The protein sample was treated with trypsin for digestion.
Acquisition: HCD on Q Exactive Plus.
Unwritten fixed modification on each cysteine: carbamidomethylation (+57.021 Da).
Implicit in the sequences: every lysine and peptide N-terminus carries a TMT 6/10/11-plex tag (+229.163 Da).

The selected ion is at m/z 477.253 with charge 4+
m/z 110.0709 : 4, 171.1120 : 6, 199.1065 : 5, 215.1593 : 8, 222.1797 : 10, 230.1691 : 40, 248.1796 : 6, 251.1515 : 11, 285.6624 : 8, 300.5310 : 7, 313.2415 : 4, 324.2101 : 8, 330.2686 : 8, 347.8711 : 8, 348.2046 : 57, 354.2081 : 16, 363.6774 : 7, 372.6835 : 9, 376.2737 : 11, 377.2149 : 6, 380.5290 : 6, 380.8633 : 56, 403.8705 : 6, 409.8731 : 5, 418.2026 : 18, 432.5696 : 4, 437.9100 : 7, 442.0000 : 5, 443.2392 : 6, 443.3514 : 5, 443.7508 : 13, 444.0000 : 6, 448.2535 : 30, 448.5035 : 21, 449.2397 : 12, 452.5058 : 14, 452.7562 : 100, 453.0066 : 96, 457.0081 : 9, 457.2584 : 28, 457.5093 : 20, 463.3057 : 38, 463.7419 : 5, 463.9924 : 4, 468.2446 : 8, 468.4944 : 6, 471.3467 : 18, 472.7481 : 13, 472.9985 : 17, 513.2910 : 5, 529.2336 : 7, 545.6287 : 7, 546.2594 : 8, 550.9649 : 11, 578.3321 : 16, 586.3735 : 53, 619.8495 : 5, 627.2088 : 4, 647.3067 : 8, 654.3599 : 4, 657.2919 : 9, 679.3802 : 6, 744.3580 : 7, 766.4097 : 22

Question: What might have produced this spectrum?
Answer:
1. RDS(ph)KDSTDSK [0.98]

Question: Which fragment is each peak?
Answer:
230.1691,whole tag
251.1515,b2^2+
285.6624,b3-H3PO4^2+
376.2737,y1
380.8633,b5^3+
409.8731,b6^3+
452.7562,parent-H3PO4^4+
453.0066,parent-H3PO4^4+ iso1
463.3057,y2
472.7481,parent-H2O^4+
472.9985,parent-NH3^4+
578.3321,y3
619.8495,y7^2+
654.3599,y8-H3PO4^2+
679.3802,y4
766.4097,y5

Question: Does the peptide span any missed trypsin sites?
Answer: Number missed: 2, directly after R1 and K4.

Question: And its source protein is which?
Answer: Transcription elongation factor A protein 3 isoform X1 (tcea3, A0A8M2B4P3), residues 538 to 547.

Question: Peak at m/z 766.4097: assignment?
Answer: The signal at m/z 766.4097 corresponds to y5, namely the last 5 residues (STDSK), charge 1+.